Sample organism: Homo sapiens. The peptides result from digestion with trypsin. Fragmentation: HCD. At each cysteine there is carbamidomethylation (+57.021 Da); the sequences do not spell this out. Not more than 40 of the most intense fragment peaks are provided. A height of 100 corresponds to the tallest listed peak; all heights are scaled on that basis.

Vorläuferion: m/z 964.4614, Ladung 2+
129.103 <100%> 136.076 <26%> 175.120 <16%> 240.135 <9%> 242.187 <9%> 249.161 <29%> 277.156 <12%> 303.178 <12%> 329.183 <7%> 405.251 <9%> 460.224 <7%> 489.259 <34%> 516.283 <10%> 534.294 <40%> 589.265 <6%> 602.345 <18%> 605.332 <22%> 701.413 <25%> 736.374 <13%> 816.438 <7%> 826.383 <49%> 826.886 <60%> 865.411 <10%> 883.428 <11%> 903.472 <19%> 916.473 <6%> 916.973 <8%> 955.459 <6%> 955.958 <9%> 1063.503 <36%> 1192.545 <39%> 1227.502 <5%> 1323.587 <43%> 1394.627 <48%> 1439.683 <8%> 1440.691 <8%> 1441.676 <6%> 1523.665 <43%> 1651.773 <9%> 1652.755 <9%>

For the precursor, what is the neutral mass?
1926.908 Da, calculated as (m/z − 1.00728) × 2.

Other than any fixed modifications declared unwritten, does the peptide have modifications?
Negative.

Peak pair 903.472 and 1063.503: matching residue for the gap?
Gap of 160.031 observed, consistent with residue mass 160.031 for cysteine (C) with carbamidomethylation.

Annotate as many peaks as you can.
y1 175.120 | y2 303.178 | y3 489.259 | y4 602.345 | y5 701.413 | y6 816.438 | y7 903.472 | y8 1063.503 | y9 1192.545 | y10 1323.587 | y11 1394.627 | y12 1523.665 | y13 1651.773 | y13^2+ 826.383 | b2 277.156 | b3 405.251 | b4 534.294 | b5 605.332 | b6 736.374 | b7 865.411 | b10 1227.502 | b4-H2O 516.283 | a2 249.161 | precursor-H2O^2+ 955.459 | int. LK 242.187 | int. KEA 329.183 | int. KEAM 460.224 | immonium Y 136.076 | y13^2+ isotope 826.886 | precursor-H2O^2+ isotope 955.958

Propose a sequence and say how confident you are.
* YLKEAMECSDVIWQR: 99%

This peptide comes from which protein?
LanC-like protein 2 (LANCL2, Q9NS86), residues 343 to 357.

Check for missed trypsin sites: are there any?
Number missed: 1, directly after K3.

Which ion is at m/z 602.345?
You are looking at y4 at m/z 602.345, which corresponds to the last 4 residues (IWQR), charge 1+.

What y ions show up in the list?
y1, y2, y3, y4, y5, y6, y7, y8, y9, y10, y11, y12 and y13.